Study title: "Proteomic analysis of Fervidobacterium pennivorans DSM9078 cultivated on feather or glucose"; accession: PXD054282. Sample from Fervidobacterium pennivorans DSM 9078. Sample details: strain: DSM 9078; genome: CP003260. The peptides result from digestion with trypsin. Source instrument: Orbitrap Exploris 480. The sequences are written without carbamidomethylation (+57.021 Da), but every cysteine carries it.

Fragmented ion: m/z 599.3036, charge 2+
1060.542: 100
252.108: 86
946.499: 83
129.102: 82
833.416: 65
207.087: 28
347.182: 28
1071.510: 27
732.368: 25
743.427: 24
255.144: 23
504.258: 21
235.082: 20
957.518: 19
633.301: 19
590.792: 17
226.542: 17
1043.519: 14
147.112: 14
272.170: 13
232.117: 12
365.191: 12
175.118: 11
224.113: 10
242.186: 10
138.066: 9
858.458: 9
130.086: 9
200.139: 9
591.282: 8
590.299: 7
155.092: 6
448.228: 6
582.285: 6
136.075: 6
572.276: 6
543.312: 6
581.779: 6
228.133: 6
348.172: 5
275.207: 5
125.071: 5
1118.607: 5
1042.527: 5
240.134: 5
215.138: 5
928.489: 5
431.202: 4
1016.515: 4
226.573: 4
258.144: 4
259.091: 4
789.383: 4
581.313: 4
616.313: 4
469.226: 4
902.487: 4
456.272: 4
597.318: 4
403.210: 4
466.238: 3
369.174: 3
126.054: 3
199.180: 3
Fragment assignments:
y1 +R	175.118
y2 +P	272.170
y3 +M	403.210
y4 +T	504.258
y5 +E	633.301
y6 +V	732.368
y7 +T	833.416
y8 +L	946.499
y9 +N	1060.542
b2 +HN	252.108
b3 +L	365.191
b4 +T	466.238
y2-NH3	255.144
y8-H2O	928.489
y9-H2O	1042.527
y9-NH3	1043.519
b2-NH3	235.082
b3-H2O	347.182
b4-H2O	448.228
a2	224.113
p-H2O++	590.299
p-NH3++	590.792
internal-NL-CO	200.139
internal-LT	215.138
internal-NL	228.133
Putative peptide: HNLTVETMPR
Probability correct: 0.99
Other possibilities: none found
Chemical formula: C50H84N16O16S
Precursor error: -3.8 ppm
Cleavages seen: 9 of 9
From protein: Alpha-mannosidase (Ferpe_1013, H9UC79)
Position in protein: 109-118
Protein's organism: Fervidobacterium pennivorans
Order not shown by the fragments: none